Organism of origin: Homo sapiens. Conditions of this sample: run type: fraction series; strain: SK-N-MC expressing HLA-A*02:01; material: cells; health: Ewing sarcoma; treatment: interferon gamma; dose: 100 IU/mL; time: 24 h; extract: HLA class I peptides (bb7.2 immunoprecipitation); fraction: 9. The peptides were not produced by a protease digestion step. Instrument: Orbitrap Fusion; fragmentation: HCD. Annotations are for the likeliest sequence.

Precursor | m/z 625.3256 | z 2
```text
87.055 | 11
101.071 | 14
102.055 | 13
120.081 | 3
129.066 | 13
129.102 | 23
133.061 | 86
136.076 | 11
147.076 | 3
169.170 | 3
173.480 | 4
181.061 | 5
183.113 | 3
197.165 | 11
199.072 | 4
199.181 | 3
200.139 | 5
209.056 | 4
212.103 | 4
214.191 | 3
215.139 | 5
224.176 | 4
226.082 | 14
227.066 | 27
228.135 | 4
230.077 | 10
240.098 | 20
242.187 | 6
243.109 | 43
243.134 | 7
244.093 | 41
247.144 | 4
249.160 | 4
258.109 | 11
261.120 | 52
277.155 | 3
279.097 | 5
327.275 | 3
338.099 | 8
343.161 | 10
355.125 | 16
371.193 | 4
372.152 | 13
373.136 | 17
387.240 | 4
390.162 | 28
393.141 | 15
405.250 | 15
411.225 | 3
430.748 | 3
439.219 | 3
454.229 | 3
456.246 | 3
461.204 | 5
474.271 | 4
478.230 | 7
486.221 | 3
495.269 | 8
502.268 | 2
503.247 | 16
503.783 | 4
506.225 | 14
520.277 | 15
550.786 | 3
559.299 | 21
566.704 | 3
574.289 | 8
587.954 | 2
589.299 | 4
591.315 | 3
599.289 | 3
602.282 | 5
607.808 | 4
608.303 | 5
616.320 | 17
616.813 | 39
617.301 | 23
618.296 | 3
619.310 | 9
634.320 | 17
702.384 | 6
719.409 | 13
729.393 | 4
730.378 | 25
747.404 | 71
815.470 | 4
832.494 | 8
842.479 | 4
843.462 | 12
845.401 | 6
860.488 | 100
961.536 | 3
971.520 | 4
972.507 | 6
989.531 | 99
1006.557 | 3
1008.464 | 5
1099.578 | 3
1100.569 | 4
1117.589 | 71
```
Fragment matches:
ion	m/z
N immonium	87.055
Q immonium	101.071
E immonium	102.055
y(1)	133.061
Y immonium	136.076
internal NL-CO	200.139
a(2)	214.191
internal LE-CO	215.139
b(2)-H2O	224.176
internal NL	228.135
internal DN	230.077
internal EQ-H2O	240.098
b(2)	242.187
y(2)-H2O	243.109
internal LE	243.134
y(2)-NH3	244.093
internal LY-CO	249.160
internal EQ	258.109
y(2)	261.120
internal LY	277.155
internal YD	279.097
internal DNL	343.161
internal LEQ	371.193
y(3)-H2O	372.152
y(3)-NH3	373.136
b(3)-H2O	387.240
y(3)	390.162
internal YDN	393.141
b(3)	405.250
b(7)^2+	430.748
internal DNLL	456.246
y(4)-NH3	486.221
b(8)^2+	495.269
b(4)-H2O	502.268
y(4)	503.247
internal LYDN	506.225
b(4)	520.277
b(9)-NH3^2+	550.786
b(9)^2+	559.299
prec-NH3^2+	616.813
b(5)	634.320
a(6)	719.409
b(6)-H2O	729.393
y(6)	730.378
b(6)	747.404
a(7)	832.494
b(7)-H2O	842.479
b(7)-NH3	843.462
y(7)	845.401
b(7)	860.488
a(8)	961.536
b(8)-H2O	971.520
b(8)-NH3	972.507
b(8)	989.531
y(8)	1008.464
b(9)-H2O	1099.578
b(9)-NH3	1100.569
b(9)	1117.589
Peptide candidates: {"KLYDNLLEQN": "very strong"}
PTMs: none
Explained intensity: 79%
Cleavages seen: 8 of 9
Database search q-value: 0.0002
Organism: Homo sapiens
Neutral mass: 1248.637 Da
Order not shown by the fragments: K1-L2